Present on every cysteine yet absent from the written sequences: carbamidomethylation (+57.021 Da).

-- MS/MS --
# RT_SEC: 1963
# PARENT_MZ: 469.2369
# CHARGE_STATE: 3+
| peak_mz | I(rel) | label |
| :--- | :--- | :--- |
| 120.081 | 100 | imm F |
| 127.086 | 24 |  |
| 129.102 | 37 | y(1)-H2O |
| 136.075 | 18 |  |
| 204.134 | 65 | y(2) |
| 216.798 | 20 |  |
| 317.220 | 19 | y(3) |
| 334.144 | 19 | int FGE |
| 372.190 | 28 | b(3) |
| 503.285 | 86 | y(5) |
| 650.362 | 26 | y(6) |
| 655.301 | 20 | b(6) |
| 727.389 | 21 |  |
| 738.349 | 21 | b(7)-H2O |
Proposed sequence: KENPDATFGELGK (0.99)
Modified residues: none
Error: +0.3 ppm
Matched intensity: 83%
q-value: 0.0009

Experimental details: The enzyme used for digestion was trypsin. Note that the instrument was Q Exactive Plus.